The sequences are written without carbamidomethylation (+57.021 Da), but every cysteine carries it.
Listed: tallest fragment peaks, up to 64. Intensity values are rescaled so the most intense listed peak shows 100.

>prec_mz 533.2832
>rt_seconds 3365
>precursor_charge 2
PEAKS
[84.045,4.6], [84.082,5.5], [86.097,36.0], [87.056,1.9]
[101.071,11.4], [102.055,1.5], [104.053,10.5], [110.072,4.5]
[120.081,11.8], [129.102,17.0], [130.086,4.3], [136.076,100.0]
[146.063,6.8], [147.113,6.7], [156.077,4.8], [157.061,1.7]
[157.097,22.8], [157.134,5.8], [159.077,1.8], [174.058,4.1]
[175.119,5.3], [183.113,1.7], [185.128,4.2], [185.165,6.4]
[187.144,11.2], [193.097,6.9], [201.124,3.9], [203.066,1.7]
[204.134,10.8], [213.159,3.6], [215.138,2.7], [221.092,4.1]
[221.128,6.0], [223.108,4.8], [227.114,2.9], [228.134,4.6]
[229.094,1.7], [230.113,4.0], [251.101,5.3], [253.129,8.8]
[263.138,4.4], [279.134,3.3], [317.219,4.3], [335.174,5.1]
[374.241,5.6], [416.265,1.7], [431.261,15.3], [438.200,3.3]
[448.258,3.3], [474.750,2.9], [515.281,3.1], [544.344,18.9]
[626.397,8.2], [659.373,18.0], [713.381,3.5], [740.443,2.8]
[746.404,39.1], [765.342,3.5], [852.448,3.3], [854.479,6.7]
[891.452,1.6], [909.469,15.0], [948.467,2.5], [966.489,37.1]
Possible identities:
- VGYSDLGGLGK (0.99)
Mods: none
Formula: C47H76N12O16
Precursor mass error: +1.5 ppm
Source protein: AAA family ATPase (GL50803_0016867, A8BUY7)
Position in protein: 216-226
Protein's organism: Giardia intestinalis
Measured neutral mass: 1064.552 Da
Matched peaks:
- 84.082: Imm-K-NH3
- 86.097: Imm-L/I
- 129.102: a2
- 130.086: y1-NH3
- 136.076: Imm-Y
- 147.113: y1
- 157.097: b2
- 193.097: int(GY-CO)
- 203.066: int(SD)
- 204.134: y2
- 221.092: int(GY)
- 223.108: int(YS-CO)
- 228.134: int(LGG)
- 251.101: int(YS)
- 317.219: y3
- 374.241: y4
- 431.261: y5
- 544.344: y6
- 659.373: y7
- 746.404: y8
- 891.452: y9-H2O
- 909.469: y9
- 966.489: y10

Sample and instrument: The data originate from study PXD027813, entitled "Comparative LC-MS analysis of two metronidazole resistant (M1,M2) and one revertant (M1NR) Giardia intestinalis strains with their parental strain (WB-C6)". Sample source (organism): Giardia lamblia ATCC 50803. Experimental condition: material: trophozoite cells; medium: TYI-S-33; strain: WB-C6; genotype: parental, metronidazole sensitive. Protease used: trypsin. Fragmentation by HCD; spectra measured on Q Exactive Plus.